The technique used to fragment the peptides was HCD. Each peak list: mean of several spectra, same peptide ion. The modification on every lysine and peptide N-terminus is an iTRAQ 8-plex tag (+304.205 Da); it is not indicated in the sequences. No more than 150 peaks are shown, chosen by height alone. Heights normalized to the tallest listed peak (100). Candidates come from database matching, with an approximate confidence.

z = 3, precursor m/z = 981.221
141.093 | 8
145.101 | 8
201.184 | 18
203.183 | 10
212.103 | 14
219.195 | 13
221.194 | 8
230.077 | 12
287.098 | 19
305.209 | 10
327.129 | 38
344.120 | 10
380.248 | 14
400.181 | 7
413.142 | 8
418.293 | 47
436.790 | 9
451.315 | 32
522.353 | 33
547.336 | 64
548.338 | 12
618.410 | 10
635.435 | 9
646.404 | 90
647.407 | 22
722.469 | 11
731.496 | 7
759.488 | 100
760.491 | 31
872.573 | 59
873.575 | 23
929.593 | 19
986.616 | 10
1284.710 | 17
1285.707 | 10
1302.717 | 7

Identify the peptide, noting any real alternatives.
IEVLLGGGDGSLAFIPNDFSIAK
Confidence: secure, 99%

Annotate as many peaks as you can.
212.103 is int. PN, 230.077 is int. ND, 287.098 is int. GGGD, 305.209 is whole tag, 327.129 is int. PND, 418.293 is b1, 451.315 is y1, 522.353 is y2, 547.336 is b2, 548.338 is b2 13C, 618.410 is a3, 635.435 is y3, 646.404 is b3, 647.407 is b3 13C, 722.469 is y4, 731.496 is a4, 759.488 is b4, 760.491 is b4 13C, 872.573 is b5, 873.575 is b5 13C, 929.593 is b6, 986.616 is b7, 1284.710 is b11-H2O, 1285.707 is b11-H2O 13C, 1302.717 is b11

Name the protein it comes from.
Plastocyanin major isoform, chloroplastic (DRT112, P42699), residues 69 to 91.